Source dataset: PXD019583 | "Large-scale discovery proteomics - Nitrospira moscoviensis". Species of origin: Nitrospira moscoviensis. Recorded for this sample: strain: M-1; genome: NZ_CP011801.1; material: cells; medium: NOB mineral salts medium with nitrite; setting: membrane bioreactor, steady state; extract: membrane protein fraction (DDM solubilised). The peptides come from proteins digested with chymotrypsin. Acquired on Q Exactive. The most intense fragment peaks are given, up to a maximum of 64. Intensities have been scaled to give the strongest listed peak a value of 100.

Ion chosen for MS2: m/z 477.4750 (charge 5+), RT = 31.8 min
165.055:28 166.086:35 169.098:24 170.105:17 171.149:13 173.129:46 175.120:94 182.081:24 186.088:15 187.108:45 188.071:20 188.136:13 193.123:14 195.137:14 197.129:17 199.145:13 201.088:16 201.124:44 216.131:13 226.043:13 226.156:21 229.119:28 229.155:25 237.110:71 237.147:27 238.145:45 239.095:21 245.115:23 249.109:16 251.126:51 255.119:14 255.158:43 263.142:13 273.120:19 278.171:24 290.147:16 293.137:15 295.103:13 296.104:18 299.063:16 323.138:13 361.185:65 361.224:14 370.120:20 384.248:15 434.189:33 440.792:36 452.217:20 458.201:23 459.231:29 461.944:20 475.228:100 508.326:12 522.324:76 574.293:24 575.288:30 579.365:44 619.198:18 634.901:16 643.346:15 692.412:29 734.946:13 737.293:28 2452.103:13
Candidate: RRIEIVLYPKDLAEIVNADR (confidence 99%)
PTMs: none; Formula: C106H179N31O31; Calculated mass: 2382.3383 Da; Precursor mass error: +0.1 ppm; Intensity explained: 32%; Cleavages seen: 11 of 19; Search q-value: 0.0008; From protein: OmpA-like domain-containing protein (NITMOv2_2507, A0A0K2GD97); Location: 494-513; Species: Nitrospira moscoviensis; Specificity: one end was not made by the enzyme; Stretches of unproven order: R1-E4, I5-V6, P9-K10, L12-I15
Ions assigned:
* 175.120 = y1
* 273.120 = y2-17
* 278.171 = b4^2
* 290.147 = y2
* 361.185 = y3
* 384.248 = b6^2
* 440.792 = b7^2
* 458.201 = y4-17
* 461.944 = b11^3
* 475.228 = y4
* 522.324 = b8^2
* 574.293 = y5
* 634.901 = b10^2
* 692.412 = b11^2